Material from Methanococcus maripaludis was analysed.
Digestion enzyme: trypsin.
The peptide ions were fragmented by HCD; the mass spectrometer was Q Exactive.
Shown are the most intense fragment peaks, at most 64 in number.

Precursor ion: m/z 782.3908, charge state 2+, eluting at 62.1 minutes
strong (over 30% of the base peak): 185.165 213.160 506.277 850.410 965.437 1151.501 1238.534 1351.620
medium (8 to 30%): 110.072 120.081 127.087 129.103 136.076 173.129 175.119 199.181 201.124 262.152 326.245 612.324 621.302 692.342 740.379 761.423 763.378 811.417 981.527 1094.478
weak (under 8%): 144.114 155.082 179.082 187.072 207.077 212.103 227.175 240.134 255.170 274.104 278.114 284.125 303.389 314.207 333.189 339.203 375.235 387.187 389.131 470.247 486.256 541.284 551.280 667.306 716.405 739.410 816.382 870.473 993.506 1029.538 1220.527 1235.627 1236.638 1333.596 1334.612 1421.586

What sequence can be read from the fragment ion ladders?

A neutral mass of 1562.767 Da follows from the precursor at m/z 782.3908 with charge 2+.

The y-ion series, read from the C-terminus, with a start of 19.018 (water plus a proton):
y1 175.119: +156.101 = R
y2 262.152: +87.033 = S
y3 375.235: +113.083 = L/I
y4 506.277: +131.042 = M
y5 621.302: +115.025 = D
y6 692.342: +71.040 = A
y7 763.378: +71.036 = A
y8 850.410: +87.032 = S
y9 965.437: +115.027 = maybe D
y10 1094.478: +129.041 = E
y11 1151.501: +57.023 = G
y12 1238.534: +87.033 = S
y13 1351.620: +113.086 = L/I
From the final y ion to the full peptide (MH+): 212.15 = tentatively L/I + V, order unknown

Here is the b series, read from the N-terminus and starting from a proton (1.007):
b2 213.160: +212.153 = tentatively L/I + V, order unknown
b3 326.245: +113.085 = L/I

Partial sequence: [gap 212.153]LSGE[gap 115.027]SAADMLSR. Leu and Ile weigh the same, so both are written L.

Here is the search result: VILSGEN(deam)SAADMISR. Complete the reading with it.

Gap 212.153 -> VI (212.152)
Gap 115.027 -> N(deam) (115.027)
Calculated mass 1562.761 Da; observed 1562.767 Da.

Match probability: 0.99
Assigned peaks: 175.119 y1; 262.152 y2; 375.235 y3; 506.277 y4; 621.302 y5; 692.342 y6; 763.378 y7; 850.410 y8; 965.437 y9; 1094.478 y10; 1151.501 y11; 1238.534 y12; 1351.620 y13; 213.160 b2; 326.245 b3; 1220.527 y12-H2O; 1333.596 y13-H2O; 667.306 y13-H2O++; 185.165 a2; 173.129 LS-CO internal; 187.072 GE internal; 199.181 IL-CO internal; 201.124 LS internal; 227.175 IL internal; 274.104 SGE internal; 314.207 ILS internal; 387.187 LSGE internal; 389.131 SGEN(deam) internal